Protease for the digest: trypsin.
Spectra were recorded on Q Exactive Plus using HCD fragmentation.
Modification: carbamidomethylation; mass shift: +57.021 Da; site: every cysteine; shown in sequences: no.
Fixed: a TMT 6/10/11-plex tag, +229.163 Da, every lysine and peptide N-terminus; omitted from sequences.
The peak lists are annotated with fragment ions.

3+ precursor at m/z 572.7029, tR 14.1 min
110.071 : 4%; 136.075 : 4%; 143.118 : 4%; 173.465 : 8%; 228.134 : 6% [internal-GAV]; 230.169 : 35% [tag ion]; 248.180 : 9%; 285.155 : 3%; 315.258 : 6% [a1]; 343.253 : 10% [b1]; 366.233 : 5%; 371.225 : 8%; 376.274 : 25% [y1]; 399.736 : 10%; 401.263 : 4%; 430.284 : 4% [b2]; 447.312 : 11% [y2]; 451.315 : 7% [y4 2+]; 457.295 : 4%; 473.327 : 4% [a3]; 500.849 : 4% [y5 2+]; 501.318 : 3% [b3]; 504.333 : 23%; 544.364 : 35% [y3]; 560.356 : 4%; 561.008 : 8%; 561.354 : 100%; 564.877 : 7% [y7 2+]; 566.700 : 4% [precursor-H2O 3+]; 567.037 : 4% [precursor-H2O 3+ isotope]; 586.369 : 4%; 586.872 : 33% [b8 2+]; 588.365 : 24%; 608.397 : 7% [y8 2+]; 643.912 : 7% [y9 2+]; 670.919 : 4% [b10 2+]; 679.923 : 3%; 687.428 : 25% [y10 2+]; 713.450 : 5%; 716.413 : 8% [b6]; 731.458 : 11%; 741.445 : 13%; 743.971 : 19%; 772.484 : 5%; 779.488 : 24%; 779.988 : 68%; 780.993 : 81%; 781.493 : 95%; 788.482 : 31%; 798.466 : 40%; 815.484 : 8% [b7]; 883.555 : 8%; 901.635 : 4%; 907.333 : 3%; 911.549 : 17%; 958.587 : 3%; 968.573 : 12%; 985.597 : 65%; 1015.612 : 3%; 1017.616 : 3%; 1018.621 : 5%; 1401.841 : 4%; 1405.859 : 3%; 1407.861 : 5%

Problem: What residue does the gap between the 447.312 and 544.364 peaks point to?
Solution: It works out to 97.052, which fits proline (P) (residue mass 97.053).

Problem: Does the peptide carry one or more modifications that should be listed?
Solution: No.

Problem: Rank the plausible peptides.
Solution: LSASGAVKPAK, probability 99%

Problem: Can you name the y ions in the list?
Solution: y1, y2, y3, y4, y5, y7, y8, y9 and y10.